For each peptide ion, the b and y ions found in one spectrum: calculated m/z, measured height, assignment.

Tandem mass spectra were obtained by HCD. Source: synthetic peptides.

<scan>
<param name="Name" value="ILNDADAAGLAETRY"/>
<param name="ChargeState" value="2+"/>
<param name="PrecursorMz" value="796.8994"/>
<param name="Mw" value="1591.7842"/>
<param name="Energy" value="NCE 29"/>
<mz>227.175 338.182 341.218 439.230 456.245 476.248 527.282 568.273 569.280 639.310 642.309 683.815 713.346 740.357 752.394 784.384 809.415 841.405 880.452 951.489 954.489 1066.516 1137.553 1252.580 1366.623 1479.707</mz>
<RelativeIntensity>450 60 110 280 140 10 50 200 20 450 60 10 40 30 170 30 999 30 709 559 10 659 400 280 519 50</RelativeIntensity>
<assignment>"b2" "y2" "b3" "y3" "b4" "y9(2+)" "b5" "y4" "y11(2+)" "y5" "b6" "y13(2+)" "b7" "y14(2+)" "y6" "b8" "y7" "b9" "y8" "y9" "b10" "y10" "y11" "y12" "y13" "y14"</assignment>
</scan>

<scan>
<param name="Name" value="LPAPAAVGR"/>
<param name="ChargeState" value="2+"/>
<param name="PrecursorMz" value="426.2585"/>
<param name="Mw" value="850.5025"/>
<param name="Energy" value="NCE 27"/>
<mz>175.119 211.144 232.140 282.181 285.672 321.190 331.209 369.716 402.246 473.283 570.336 641.373 738.426</mz>
<RelativeIntensity>10 250 10 160 759 80 20 589 50 90 999 480 210</RelativeIntensity>
<assignment>"y1" "b2" "y2" "b3" "y6(2+)" "y7(2+)" "y3" "y8(2+)" "y4" "y5" "y6" "y7" "y8"</assignment>
</scan>

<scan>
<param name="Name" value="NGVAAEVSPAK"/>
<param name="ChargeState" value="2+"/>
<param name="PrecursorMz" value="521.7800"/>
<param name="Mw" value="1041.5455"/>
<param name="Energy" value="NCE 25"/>
<mz>147.113 172.072 271.140 315.203 342.177 386.714 402.235 413.214 436.248 501.303 630.346 701.383 772.420 871.488 928.510</mz>
<RelativeIntensity>20 180 500 80 70 20 80 20 20 80 120 270 999 60 30</RelativeIntensity>
<assignment>"y1" "b2" "b3" "y3" "b4" "y8(2+)" "y4" "b5" "y9(2+)" "y5" "y6" "y7" "y8" "y9" "y10"</assignment>
</scan>

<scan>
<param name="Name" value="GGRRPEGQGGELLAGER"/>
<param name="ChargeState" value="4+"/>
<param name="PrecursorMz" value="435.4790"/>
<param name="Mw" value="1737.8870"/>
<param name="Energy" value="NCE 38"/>
<mz>115.050 175.119 216.614 271.151 304.162 327.178 355.688 361.183 419.718 427.252 432.220 448.228 476.739 541.260 545.304 597.802 653.348 654.344 658.388 1081.513</mz>
<RelativeIntensity>10 180 10 20 20 60 30 250 40 30 569 50 200 999 170 100 10 20 20 10</RelativeIntensity>
<assignment>"b2" "y1" "y4(2+)" "b3" "y2" "b6(2+)" "b7(2+)" "y3" "b8(2+)" "b4" "y4" "b9(2+)" "b10(2+)" "b11(2+)" "y5" "b12(2+)" "b6" "b13(2+)" "y6" "b11"</assignment>
</scan>

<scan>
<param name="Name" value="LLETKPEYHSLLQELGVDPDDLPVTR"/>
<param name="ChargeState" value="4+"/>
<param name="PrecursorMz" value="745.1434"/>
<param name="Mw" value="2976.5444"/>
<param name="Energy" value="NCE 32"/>
<mz>175.119 227.175 236.648 276.167 356.218 371.198 375.235 456.743 472.288 514.256 518.284 561.298 585.372 599.809 656.351 700.399 712.893 776.922 798.401 811.456 815.426 833.936 836.095 841.443 868.446 897.985 912.479 926.496 955.494 974.519 976.030 1027.505 1033.544 1111.578 1126.574 1183.595 1198.610 1311.694 1424.778</mz>
<RelativeIntensity>120 230 100 50 80 70 60 779 939 170 40 30 450 110 100 340 200 290 50 40 300 40 30 689 30 120 999 380 20 20 60 240 130 40 20 50 50 30 60</RelativeIntensity>
<assignment>"y1" "b2" "y4(2+)" "y2" "b3" "b9(3+)" "y3" "y8(2+)" "y4" "y9(2+)" "b13(3+)" "b14(3+)" "y5" "b10(2+)" "b11(2+)" "y6" "b12(2+)" "b13(2+)" "b21(3+)" "b7" "y7" "y15(2+)" "b22(3+)" "b14(2+)" "b23(3+)" "b15(2+)" "y8" "b16(2+)" "y25(3+)" "b8" "b17(2+)" "y9" "b18(2+)" "b9" "y10" "y11" "b10" "b11" "b12"</assignment>
</scan>

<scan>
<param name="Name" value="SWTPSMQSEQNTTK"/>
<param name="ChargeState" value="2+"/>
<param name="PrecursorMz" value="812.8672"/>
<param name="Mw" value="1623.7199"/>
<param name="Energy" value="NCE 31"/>
<mz>147.113 248.160 274.119 349.208 375.166 463.251 591.310 625.788 676.312 720.352 807.384 935.443 1066.483 1153.515 1250.568 1351.616</mz>
<RelativeIntensity>80 70 509 60 130 50 100 999 160 70 260 190 210 170 809 110</RelativeIntensity>
<assignment>"y1" "y2" "b2" "y3" "b3" "y4" "y5" "y11(2+)" "y12(2+)" "y6" "y7" "y8" "y9" "y10" "y11" "y12"</assignment>
</scan>

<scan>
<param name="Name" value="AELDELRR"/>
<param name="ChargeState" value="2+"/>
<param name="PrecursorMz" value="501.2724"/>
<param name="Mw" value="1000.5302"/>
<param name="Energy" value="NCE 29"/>
<mz>175.119 201.087 287.177 314.171 331.220 344.690 401.233 429.198 444.304 465.754 558.241 573.347 688.374 801.458 827.426</mz>
<RelativeIntensity>380 440 909 30 30 100 999 50 90 130 40 80 100 80 240</RelativeIntensity>
<assignment>"y1" "b2" "y4(2+)" "b3" "y2" "y5(2+)" "y6(2+)" "b4" "y3" "y7(2+)" "b5" "y4" "y5" "y6" "b7"</assignment>
</scan>